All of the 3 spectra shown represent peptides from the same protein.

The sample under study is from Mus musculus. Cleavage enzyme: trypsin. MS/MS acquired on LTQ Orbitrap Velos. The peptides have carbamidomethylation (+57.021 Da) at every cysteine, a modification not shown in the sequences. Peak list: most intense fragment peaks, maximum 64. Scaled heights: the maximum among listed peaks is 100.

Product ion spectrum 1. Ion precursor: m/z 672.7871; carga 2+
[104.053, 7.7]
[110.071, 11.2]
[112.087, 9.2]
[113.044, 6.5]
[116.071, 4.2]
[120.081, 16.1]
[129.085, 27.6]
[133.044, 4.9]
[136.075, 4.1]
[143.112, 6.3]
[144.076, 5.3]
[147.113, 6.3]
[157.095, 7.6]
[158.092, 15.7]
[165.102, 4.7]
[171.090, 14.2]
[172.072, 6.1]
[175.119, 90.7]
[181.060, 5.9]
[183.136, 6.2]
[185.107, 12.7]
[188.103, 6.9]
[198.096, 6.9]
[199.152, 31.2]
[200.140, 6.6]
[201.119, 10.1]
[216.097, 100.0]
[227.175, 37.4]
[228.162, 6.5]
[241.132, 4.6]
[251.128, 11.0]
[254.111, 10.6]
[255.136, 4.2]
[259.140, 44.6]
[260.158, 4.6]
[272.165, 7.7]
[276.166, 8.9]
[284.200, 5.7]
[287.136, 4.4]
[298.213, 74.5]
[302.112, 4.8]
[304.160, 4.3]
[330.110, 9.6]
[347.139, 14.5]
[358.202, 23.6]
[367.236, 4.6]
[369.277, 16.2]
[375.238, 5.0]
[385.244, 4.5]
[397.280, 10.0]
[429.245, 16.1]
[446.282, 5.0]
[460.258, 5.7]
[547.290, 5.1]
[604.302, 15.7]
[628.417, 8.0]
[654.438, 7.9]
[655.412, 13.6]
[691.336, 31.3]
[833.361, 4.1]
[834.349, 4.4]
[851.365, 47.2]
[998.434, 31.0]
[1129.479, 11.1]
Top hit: TNMFCSGSGVER (firm)
Assigned peaks:
- b2, 216.10
- y1, 175.12
- y8, 851.37
- y7, 691.34
- y9, 998.43
- imm. F, 120.08
- y6, 604.30
- y1-NH3, 158.09
- b3, 347.14
- y10, 1129.48
- b3-NH3, 330.11
- imm. R-NH3, 112.09
- imm. M, 104.05
- int. GV, 157.10
- a2, 188.10
- y4, 460.26
- y5, 547.29
- imm. C(cam), 133.04
- y8-NH3, 834.35
- y2-NH3, 287.14
- y2, 304.16
- y8-H2O, 833.36

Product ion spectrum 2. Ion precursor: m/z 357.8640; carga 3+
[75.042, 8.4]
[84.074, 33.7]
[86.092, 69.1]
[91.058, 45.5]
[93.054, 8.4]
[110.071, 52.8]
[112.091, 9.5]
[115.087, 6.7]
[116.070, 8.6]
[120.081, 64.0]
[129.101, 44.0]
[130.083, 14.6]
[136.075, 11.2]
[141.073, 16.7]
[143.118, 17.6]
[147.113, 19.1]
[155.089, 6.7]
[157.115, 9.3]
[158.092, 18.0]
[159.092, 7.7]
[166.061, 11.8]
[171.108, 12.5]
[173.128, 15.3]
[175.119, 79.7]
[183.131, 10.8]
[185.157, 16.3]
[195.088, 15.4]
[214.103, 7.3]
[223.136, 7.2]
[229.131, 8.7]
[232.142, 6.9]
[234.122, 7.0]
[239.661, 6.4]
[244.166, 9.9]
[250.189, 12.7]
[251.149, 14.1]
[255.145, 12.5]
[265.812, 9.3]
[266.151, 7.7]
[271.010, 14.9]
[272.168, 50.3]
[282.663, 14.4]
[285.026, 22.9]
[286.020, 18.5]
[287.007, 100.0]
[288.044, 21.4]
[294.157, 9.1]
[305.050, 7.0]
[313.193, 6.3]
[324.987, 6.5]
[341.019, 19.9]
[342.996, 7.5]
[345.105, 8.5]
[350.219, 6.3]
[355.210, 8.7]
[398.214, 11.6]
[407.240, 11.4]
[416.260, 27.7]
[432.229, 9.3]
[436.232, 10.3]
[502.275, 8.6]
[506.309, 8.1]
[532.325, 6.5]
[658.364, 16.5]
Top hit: VIHGVFM[Oxidation]PR (firm)
Assigned peaks:
- y1, 175.12
- imm. F, 120.08
- imm. H, 110.07
- y2, 272.17
- y1-NH3, 158.09
- y6-CH4SO, 658.36
- y2-NH3, 255.15
- b4, 407.24
- int. HGV, 294.16
- y3-CH4SO, 355.21
- y4-CH4SO, 502.28
- b5, 506.31
- b3, 350.22

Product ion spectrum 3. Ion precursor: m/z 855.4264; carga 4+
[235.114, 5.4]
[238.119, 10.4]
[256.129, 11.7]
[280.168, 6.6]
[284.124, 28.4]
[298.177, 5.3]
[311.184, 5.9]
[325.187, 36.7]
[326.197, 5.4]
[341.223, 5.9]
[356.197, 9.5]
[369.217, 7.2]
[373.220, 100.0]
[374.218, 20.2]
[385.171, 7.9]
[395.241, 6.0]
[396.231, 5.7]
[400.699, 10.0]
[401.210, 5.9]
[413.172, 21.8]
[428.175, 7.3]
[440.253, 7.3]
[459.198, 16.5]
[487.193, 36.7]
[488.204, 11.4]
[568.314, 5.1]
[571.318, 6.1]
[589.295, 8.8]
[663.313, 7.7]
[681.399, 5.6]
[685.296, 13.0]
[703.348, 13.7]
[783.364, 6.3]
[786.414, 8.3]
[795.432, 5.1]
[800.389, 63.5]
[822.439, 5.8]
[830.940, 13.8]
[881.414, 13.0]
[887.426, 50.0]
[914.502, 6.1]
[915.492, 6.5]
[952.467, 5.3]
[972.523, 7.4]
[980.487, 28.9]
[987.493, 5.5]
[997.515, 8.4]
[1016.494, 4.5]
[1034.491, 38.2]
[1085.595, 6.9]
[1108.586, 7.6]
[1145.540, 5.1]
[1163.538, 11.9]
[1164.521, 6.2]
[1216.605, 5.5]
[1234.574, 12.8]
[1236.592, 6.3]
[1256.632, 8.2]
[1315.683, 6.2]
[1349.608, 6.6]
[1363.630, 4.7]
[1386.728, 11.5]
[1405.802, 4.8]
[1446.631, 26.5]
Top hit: DAYHPTPVVKPSLPSALAGAPDAEFSPNTDPTR (firm)
Assigned peaks:
- y3, 373.22
- y7, 800.39
- y8, 887.43
- y9, 1034.49
- b4, 487.19
- b9, 980.49
- int. APD, 284.12
- a4, 459.20
- b16++, 830.94
- y6, 703.35
- b6, 685.30
- b8, 881.41
- y11, 1234.57
- y10, 1163.54
- int. PSA, 256.13
- int. PSA-H2O, 238.12
- y7++, 400.70
- y3-NH3, 356.20
- y5, 589.30
- b15-H2O++, 786.41
- b10, 1108.59
- int. PSALA, 440.25
- int. LPSA, 369.22
- y12, 1349.61
- int. TPV-H2O, 280.17
- y7-NH3, 783.36
- b18-NH3++, 914.50
- b16-NH3++, 822.44
- int. TPV, 298.18
- b15++, 795.43
- y10-H2O, 1145.54
- y9-H2O, 1016.49

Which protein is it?
Lengsin (Lgsn, Q8CIX8).

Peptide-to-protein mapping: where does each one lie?
DAYHPTPVVKPSLPSALAGAPDAEFSPNTDPTR (80-112), VIHGVFMPR (167-175), TNMFCSGSGVER (379-390).

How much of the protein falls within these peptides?
They cover 54 of 563 residues (10%).